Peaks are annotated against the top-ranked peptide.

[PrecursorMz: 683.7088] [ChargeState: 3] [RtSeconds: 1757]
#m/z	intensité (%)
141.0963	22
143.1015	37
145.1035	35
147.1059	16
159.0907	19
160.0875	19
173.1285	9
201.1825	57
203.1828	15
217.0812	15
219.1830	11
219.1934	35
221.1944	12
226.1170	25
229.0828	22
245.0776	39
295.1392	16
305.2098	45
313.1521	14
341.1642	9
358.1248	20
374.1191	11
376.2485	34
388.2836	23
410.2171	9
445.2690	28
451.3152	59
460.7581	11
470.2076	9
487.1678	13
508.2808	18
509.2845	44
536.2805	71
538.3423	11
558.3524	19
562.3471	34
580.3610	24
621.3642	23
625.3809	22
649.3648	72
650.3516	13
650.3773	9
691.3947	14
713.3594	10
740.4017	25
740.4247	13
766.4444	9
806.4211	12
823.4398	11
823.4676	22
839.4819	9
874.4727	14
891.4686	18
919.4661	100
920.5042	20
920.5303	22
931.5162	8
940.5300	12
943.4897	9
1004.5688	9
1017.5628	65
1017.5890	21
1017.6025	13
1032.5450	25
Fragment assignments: 159.0907: imm W, 229.0828: b2, 305.2098: tag ion, 358.1248: b3, 374.1191: DEE internal, 451.3152: y1, 460.7581: y5 2+, 487.1678: b4, 509.2845: y6 2+, 562.3471: y2-H2O, 580.3610: y2, 691.3947: EEK(itraq8) internal, 766.4444: y3, 806.4211: y4-NH3, 823.4676: y4, 891.4686: a5, 919.4661: b5, 920.5042: y5, 1017.5628: y6, 1032.5450: b6
Putative IDs:
1. (ac)-ADEEK(itraq8)LPPGWEK(itraq8) - 0.99
PTMs: acetylation on the N-terminus, an iTRAQ 8-plex tag on K5 and an iTRAQ 8-plex tag on K12; Elemental formula: C79[13C]14H145N21[15N]2O28; Monoisotopic mass: 2048.1040 Da; Precursor error: +0.3 ppm; Cleavages seen: 10 of 11; From protein: Peptidyl-prolyl cis-trans isomerase NIMA-interacting 1 (Pin1, Q9QUR7); Residues: 2-13; Taxon: Mus musculus; Order not shown by the fragments: A1-D2

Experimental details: The material is from Mus musculus. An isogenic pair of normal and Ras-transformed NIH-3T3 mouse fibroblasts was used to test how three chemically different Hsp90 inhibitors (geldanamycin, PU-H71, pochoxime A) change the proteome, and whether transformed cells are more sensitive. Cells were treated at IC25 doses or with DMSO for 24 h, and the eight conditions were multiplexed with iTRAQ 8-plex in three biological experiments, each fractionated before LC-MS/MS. Enzymatic digestion was performed using trypsin. The instrument used was TripleTOF 5600.